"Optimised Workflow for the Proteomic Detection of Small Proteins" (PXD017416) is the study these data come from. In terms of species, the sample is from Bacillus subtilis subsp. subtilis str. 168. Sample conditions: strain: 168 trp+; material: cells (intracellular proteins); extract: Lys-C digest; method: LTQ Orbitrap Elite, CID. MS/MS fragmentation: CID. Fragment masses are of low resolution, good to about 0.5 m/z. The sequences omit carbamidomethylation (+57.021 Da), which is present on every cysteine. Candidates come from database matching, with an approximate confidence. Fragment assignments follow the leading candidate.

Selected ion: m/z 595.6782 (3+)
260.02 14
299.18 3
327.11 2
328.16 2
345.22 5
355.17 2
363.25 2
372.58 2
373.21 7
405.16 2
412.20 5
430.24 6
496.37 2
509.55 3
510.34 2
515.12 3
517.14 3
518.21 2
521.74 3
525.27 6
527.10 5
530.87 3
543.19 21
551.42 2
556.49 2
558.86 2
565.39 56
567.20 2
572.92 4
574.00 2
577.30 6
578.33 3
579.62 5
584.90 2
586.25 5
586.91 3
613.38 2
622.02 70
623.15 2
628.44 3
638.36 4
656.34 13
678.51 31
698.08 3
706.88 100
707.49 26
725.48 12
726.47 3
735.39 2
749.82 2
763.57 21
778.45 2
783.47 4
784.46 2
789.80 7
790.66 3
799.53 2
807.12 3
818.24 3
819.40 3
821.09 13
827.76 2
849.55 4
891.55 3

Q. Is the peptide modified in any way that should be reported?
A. Nope.

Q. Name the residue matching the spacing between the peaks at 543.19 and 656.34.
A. They sit 113.15 apart, and that matches leucine or isoleucine (L/I) (residue mass 113.08).

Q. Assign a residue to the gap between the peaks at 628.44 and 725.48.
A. The observed gap, 97.04, agrees with the residue mass of proline (P), 97.05.

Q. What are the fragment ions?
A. 628.44 [y6+], 725.48 [y7+], 565.39 [y11++], 622.02 [y12++], 678.51 [y13++], 706.88 [y14++], 821.09 [y16++], 849.55 [y17++], 373.21 [b4+], 430.24 [b5+], 543.19 [b6+], 656.34 [b7+], 530.87 [b11++], 525.27 [b6-H2O+], 260.02 [b3+ or y2+], 763.57 [b16++ or y15++], 726.47 [y7+ M+1]

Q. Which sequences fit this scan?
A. SGDLGILPGHIPTVAPLK - 99%

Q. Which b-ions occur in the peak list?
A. b4, b5, b6, b7 and b11.

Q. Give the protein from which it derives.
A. ATP synthase epsilon chain (atpC, P37812), residues 29 to 46.

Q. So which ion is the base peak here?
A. That's y14++ at m/z 706.88, in other words the last 14 residues (GILPGHIPTVAPLK), charge 2+.